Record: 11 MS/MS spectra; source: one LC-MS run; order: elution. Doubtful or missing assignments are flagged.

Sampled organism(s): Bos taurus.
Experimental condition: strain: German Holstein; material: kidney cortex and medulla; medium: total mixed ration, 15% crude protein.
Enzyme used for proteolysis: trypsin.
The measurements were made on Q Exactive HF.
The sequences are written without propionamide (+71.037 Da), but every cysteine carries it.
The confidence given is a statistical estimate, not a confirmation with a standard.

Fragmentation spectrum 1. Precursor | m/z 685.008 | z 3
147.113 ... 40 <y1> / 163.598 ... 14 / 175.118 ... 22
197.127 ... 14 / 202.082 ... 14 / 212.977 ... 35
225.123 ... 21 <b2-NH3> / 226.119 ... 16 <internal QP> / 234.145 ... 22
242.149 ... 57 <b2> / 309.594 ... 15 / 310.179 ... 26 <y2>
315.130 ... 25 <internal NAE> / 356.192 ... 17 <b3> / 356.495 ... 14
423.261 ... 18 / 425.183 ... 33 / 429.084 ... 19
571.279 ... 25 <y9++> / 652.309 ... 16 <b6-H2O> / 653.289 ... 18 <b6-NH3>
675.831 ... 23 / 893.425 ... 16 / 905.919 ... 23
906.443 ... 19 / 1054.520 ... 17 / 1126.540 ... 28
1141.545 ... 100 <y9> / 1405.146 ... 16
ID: IQNAENIQPGEQKYEYK with an M+1 precursor, 90%
Theoretical neutral mass: 2050.9960 Da | Order not fixed by the main ion series: I1-Q2, A4-Q8, P9-E15

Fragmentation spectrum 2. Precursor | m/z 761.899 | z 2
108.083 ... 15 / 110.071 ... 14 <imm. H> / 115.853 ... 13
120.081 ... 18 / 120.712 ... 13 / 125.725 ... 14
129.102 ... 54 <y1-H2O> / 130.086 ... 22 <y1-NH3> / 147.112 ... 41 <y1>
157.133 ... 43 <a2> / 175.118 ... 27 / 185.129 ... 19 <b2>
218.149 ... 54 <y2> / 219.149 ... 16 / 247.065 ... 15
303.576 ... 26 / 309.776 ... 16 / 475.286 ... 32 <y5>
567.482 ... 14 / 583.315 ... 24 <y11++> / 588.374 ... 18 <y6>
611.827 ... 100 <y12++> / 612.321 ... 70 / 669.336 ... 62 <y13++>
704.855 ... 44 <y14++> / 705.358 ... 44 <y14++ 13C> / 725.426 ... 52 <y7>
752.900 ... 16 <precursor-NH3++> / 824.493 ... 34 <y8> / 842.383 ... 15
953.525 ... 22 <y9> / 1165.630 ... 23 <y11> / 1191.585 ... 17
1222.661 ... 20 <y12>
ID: IADGPDEVHLSAVAK with an M+1 precursor, 99%
Theoretical neutral mass: 1520.7835 Da | Order not fixed by the main ion series: P5-D6, S11-V13

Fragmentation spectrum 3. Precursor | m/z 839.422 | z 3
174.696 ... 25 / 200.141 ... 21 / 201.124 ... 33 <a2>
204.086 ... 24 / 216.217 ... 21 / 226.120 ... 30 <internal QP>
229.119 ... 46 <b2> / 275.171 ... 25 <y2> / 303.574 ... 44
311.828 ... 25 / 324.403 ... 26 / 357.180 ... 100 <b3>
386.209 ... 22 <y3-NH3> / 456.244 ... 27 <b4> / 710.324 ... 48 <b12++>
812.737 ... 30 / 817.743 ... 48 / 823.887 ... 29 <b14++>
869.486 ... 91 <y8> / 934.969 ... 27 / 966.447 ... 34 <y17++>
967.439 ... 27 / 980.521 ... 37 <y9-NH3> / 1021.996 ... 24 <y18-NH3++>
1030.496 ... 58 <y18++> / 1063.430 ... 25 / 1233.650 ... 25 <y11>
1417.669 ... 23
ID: VEQVKFDAM[Oxidation]SMHVQPQVAAQQK with an M+1 precursor, 50%; else VEQVKFDAMSM[Oxidation]HVQPQVAAQQK with an M+1 precursor, 40%
These differ only in where the modification sits.

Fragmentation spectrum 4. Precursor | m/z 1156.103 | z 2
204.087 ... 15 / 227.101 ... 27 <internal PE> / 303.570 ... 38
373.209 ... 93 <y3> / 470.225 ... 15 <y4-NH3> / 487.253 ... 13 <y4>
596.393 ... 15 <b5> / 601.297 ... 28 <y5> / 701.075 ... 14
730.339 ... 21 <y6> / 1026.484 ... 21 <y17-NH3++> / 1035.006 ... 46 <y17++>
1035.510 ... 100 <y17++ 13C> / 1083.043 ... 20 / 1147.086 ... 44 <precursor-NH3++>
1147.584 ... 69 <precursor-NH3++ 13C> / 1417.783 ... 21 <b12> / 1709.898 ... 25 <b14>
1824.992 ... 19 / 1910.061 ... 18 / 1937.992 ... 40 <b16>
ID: IKPTRPIGLFMYYENNPEK with an M+1 precursor, 90%
Theoretical neutral mass: 2309.1878 Da | Order not fixed by the main ion series: I1-K2, P3-R5, P6-Y12, P17-K19

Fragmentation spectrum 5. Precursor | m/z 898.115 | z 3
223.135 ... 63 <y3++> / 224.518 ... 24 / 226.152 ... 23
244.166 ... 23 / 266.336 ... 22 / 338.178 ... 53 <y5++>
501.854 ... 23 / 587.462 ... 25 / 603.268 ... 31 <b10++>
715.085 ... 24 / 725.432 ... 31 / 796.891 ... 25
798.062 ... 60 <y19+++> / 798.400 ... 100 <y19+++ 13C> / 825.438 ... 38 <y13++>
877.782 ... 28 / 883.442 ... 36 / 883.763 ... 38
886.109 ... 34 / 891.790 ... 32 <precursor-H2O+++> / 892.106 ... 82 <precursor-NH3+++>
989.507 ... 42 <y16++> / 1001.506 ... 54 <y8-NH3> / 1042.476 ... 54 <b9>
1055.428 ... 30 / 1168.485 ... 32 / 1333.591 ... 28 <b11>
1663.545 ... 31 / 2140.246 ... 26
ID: ALDREEQAEYQLQVTLETENRR with an M+1 precursor, 90%
Theoretical neutral mass: 2690.3260 Da | Order not fixed by the main ion series: A1-D3, R4-E6, Q7-E9, L12-E17, T18-E19, N20-R22

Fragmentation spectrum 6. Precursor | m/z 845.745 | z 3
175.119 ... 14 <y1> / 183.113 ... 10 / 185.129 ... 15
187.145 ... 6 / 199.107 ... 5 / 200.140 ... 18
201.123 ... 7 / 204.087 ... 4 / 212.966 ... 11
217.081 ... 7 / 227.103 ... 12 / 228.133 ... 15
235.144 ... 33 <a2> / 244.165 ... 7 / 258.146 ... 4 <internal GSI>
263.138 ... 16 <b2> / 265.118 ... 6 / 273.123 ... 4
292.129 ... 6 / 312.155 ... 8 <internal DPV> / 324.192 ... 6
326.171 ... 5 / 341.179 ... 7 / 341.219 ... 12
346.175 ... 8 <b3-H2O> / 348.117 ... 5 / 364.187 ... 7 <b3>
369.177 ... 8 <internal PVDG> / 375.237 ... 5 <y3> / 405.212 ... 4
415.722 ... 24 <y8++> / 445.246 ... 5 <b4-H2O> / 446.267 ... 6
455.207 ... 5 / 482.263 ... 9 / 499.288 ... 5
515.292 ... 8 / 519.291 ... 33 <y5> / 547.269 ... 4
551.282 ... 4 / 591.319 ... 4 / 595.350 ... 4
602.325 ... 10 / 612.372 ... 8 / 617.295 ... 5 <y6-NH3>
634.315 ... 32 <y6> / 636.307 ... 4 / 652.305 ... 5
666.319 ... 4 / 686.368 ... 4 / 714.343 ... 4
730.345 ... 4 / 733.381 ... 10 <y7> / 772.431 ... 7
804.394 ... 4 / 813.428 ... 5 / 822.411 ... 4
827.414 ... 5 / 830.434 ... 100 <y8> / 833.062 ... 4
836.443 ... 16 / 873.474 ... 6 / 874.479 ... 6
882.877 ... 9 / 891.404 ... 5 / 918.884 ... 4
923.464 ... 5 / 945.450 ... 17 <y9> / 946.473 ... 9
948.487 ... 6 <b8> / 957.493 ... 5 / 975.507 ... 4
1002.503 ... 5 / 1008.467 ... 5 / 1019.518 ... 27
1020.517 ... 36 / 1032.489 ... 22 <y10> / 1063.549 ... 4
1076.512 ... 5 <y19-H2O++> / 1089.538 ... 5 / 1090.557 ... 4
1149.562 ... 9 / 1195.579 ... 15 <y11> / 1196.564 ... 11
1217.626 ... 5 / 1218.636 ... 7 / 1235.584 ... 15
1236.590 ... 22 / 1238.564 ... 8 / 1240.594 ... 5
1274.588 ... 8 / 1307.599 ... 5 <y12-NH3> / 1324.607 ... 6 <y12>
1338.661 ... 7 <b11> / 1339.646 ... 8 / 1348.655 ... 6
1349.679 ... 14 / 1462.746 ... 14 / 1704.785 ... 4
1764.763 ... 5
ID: VYTVEKIDNFEYSDPVDGSISR with an M+2 precursor, 98%
Theoretical neutral mass: 2532.2020 Da | Order not fixed by the main ion series: V1-Y2, V4-D8, N9-F10, G18-S19, I20-S21

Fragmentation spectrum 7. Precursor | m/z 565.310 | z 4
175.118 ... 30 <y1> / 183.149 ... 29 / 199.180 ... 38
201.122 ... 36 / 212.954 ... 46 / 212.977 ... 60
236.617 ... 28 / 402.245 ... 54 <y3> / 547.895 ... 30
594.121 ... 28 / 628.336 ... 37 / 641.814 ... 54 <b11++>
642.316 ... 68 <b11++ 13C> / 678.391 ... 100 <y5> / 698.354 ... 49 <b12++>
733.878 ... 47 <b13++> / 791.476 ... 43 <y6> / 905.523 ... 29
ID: REDKSPITPEELALIYNLR with an M+1 precursor, 90%
Theoretical neutral mass: 2256.2114 Da | Order not fixed by the main ion series: R1-E11, I15-Y16, N17-L18

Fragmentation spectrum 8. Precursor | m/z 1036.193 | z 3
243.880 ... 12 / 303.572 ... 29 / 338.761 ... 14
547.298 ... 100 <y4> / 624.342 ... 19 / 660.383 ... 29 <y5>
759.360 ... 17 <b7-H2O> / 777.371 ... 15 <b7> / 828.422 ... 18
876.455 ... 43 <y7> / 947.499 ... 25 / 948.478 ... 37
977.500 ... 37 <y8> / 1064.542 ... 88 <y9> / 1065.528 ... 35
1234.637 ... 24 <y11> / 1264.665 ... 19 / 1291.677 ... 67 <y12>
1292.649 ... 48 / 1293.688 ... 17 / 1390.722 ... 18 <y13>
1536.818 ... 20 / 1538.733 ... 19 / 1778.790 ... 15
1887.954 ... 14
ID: LGYNDITIFEKQEYVGGISTSEIPQFR with an M+2 precursor, 45%; else LGYNDITIFEKQEYVGGLSTSEIPQFR with an M+2 precursor, 45%
I/L variants: identical fragment masses.

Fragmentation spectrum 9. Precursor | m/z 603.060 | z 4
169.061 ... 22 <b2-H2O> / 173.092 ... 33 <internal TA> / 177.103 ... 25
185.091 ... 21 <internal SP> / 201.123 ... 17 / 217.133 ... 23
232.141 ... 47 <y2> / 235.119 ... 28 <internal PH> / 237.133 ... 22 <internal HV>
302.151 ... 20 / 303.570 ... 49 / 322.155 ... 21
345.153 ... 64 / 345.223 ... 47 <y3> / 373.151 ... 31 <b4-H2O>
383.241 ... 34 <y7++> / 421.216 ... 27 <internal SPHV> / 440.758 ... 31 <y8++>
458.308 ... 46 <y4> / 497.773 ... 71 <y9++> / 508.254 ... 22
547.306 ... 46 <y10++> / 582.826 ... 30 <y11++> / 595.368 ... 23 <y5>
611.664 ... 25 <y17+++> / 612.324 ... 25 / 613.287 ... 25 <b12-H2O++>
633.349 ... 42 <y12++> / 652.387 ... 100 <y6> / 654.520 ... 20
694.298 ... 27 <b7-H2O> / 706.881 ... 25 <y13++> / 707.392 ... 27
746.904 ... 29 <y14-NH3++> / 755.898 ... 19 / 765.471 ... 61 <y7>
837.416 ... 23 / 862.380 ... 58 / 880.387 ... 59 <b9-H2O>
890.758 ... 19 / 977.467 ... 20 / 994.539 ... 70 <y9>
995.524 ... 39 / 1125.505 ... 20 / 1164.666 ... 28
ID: EGGFSPHVSPFTAVNDLGHLLGR with an M+2 precursor, 99%
Theoretical neutral mass: 2406.2080 Da | Order not fixed by the main ion series: E1-P6, H7-P10, G22-R23

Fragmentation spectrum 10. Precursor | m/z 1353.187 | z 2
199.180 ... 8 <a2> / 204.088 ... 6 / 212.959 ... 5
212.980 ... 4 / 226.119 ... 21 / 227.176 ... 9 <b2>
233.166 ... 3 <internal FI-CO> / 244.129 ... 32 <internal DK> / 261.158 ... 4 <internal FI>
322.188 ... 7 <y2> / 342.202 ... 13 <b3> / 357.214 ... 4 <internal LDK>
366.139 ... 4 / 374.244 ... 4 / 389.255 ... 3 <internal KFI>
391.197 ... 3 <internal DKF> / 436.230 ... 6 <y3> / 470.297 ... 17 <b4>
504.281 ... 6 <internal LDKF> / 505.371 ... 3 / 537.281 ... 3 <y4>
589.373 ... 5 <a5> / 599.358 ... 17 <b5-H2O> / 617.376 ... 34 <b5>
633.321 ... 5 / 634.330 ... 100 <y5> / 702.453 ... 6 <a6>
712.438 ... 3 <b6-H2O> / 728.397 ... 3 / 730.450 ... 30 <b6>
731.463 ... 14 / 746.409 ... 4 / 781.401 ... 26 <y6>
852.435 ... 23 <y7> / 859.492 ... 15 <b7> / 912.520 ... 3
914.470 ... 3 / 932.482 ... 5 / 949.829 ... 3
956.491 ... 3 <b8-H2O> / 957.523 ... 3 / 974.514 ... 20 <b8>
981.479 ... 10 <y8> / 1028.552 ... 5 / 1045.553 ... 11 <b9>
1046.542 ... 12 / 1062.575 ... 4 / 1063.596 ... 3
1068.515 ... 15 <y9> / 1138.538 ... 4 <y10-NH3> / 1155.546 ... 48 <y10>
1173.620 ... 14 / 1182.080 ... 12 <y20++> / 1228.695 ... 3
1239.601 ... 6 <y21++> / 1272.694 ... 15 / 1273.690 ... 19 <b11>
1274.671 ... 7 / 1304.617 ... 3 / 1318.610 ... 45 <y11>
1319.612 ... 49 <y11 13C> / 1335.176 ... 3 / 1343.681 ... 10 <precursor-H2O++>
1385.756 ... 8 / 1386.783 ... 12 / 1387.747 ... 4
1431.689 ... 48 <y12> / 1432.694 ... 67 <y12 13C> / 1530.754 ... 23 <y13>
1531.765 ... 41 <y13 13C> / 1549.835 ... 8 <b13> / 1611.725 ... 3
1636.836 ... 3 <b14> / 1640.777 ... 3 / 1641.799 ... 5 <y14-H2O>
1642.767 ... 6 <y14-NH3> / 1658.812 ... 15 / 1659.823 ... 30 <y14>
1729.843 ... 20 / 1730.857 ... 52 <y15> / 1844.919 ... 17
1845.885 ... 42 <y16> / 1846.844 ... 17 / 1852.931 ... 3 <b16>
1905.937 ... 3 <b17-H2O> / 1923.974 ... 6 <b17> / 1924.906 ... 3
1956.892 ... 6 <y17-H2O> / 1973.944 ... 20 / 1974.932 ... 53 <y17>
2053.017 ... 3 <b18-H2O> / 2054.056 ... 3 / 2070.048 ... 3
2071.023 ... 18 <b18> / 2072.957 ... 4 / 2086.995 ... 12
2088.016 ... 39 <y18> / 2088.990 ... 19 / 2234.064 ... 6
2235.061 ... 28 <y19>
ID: LLDKFIEDAQ[Deamidated]VLYSSEAFPTNFR with an M+1 precursor, 90%
Theoretical neutral mass: 2703.3432 Da | Order not fixed by the main ion series: F22-R23

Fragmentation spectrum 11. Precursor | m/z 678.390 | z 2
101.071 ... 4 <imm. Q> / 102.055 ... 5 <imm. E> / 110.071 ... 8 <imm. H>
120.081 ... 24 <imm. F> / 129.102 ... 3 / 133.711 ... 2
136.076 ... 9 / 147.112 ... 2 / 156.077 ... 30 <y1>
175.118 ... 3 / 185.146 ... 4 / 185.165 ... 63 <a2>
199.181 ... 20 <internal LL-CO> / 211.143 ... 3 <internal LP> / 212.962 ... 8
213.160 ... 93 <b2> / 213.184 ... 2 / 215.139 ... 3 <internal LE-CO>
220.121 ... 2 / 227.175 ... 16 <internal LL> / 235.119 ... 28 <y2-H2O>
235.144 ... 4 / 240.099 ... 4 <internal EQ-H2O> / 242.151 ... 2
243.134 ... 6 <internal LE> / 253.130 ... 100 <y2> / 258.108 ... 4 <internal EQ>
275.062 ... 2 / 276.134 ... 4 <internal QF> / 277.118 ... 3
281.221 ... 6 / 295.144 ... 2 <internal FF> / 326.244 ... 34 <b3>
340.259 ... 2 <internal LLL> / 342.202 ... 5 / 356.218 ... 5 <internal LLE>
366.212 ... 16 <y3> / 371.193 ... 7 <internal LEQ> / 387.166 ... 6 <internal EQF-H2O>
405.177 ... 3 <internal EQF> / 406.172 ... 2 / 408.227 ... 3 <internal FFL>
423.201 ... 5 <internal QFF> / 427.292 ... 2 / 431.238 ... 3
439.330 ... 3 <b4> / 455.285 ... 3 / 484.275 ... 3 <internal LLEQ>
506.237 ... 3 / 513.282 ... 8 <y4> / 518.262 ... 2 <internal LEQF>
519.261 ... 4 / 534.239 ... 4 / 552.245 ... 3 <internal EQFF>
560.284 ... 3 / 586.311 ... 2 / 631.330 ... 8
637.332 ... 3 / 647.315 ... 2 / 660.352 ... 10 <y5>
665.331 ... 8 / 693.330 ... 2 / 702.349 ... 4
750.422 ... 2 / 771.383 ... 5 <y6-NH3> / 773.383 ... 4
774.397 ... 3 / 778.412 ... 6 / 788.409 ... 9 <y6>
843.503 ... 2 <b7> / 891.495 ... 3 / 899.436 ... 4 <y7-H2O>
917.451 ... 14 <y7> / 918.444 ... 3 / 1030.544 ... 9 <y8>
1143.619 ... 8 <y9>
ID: VLLLEQFFLPH, 99%
Theoretical neutral mass: 1354.7649 Da | Cleavage: one end was not made by the enzyme | Order not fixed by the main ion series: V1-L2